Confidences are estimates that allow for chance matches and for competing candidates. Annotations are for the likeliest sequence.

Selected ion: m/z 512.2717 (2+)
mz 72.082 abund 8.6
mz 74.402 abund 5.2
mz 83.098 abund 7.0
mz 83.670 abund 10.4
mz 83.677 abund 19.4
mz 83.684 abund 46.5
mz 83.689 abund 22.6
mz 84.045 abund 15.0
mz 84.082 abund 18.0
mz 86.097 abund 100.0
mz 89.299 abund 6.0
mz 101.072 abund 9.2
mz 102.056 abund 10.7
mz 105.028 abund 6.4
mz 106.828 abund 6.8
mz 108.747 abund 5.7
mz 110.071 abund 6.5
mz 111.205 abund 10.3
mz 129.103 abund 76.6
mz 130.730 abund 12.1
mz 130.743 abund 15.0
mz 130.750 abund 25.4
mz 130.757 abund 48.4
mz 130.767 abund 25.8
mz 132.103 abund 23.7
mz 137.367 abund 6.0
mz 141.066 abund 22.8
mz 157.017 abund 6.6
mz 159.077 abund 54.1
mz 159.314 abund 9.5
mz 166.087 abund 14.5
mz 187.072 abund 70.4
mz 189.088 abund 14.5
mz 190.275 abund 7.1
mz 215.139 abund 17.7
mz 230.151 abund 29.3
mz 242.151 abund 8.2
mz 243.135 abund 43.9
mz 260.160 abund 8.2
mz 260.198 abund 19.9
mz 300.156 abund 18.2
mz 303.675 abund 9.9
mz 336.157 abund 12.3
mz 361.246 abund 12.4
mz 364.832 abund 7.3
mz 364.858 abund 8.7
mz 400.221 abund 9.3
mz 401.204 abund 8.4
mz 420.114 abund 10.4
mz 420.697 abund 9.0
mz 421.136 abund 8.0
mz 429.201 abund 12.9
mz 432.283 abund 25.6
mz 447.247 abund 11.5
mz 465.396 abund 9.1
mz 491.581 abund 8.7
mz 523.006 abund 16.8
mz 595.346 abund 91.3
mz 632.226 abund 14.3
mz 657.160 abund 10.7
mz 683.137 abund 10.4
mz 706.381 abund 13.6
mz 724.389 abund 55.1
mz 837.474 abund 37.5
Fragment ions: 132.103 y1 | 260.198 y2 | 361.246 y3 | 432.283 y4 | 595.346 y5 | 724.389 y6 | 837.474 y7 | 187.072 b2 | 300.156 b3 | 429.201 b4 | 706.381 y6-H2O | 159.077 a2 | 401.204 a4 | 215.139 int(EL-CO) | 230.151 int(TK) | 243.135 int(EL) | 336.157 int(YAT) | 84.045 immonium E-H2O | 84.082 immonium K-NH3 | 86.097 immonium L/I | 102.056 immonium E
Leading candidate: GELEYATKI, probability 0.99
PTMs: none | Chemical formula: C46H74N10O16 | Calculated mass: 1022.5284 Da | Precursor mass error: +0.4 ppm | Share of listed intensity explained: 53% | Backbone bonds with an ion: 7 of 8 | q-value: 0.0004 | Protein match: PITH domain-containing protein 1 (PITHD1, Q9GZP4) | Protein positions: 135-143 | Protein's organism: Homo sapiens | Precursor neutral mass: 1022.529 Da

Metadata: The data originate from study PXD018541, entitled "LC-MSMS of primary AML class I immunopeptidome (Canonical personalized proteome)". Origin (species): Homo sapiens. Sample details: material: xenograft tumor from NSG mouse; clinical group: acute myeloid leukemia; extract: MHC class I peptides. Sample preparation did not include digestion with a protease. Spectra from Q Exactive HF.